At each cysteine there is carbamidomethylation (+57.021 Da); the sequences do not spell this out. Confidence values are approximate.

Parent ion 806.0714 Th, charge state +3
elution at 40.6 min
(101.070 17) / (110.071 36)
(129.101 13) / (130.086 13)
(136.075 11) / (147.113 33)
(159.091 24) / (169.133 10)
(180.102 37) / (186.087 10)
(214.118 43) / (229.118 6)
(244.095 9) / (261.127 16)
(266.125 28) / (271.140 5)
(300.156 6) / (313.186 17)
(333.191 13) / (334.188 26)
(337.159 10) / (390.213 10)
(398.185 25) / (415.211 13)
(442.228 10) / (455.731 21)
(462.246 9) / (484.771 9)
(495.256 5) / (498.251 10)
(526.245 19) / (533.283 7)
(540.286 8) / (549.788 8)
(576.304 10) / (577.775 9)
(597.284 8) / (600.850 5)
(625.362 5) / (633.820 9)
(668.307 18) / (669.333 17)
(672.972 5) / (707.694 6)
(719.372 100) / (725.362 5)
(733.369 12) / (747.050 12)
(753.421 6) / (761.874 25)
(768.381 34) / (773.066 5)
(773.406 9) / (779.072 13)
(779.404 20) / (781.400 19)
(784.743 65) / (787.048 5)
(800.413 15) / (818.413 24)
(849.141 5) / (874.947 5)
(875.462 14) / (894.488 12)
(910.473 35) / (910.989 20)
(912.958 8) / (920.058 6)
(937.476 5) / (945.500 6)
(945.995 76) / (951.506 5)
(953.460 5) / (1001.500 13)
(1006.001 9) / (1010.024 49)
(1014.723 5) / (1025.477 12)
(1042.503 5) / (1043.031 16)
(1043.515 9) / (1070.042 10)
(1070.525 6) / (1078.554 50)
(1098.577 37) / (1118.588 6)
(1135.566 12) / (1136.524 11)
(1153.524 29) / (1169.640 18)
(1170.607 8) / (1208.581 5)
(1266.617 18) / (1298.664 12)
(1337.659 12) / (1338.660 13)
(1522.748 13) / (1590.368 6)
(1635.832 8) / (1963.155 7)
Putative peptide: LM(ox)HQAALLGQALQDSRNYGWK 90%
Mass error: -8.0 ppm | Intensity explained: 71% | Cleavages seen: 18 of 20 | Precursor neutral mass: 2415.192 Da
Identified fragments: immonium Q = 101.070, immonium H = 110.071, y1-H2O = 129.101, y1-NH3 = 130.086, immonium Y = 136.075, y1 = 147.113, immonium W = 159.091, internal GQ = 186.087, b2 = 261.127, internal HQ = 266.125, internal QAA = 271.140, internal QAL = 313.186, y2 = 333.191, b3-CH4SO = 334.188, internal HQA = 337.159, y3 = 390.213, b3 = 398.185, y7++ = 455.731, b4-CH4SO = 462.246, a4 = 498.251, b4 = 526.245, b5-CH4SO = 533.283, b10++ = 540.286, b5 = 597.284, y10++ = 633.820, b6 = 668.307, y11++ = 669.333, y19+++ = 719.372, y12++ = 733.369, y13++ = 761.874, y20+++ = 768.381, b7 = 781.400, p-CH4SO+++ = 784.743, p-NH3+++ = 800.413, y14++ = 818.413, y15++ = 874.947, b16++ = 875.462, b8 = 894.488, y16++ = 910.473, y17-NH3++ = 937.476, y17++ = 945.995, b9 = 951.506, y18-NH3++ = 1001.500, y18++ = 1010.024, y8 = 1025.477, b19++ = 1042.503, y19-NH3++ = 1070.042, y19++ = 1078.554, b20++ = 1135.566, y9-NH3 = 1136.524, y9 = 1153.524, y10 = 1266.617, y11 = 1337.659, y11 M+1 = 1338.660, y13 = 1522.748, y14 = 1635.832

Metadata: This sample is of Homo sapiens origin. Cleaved with trypsin. Fragmented using HCD.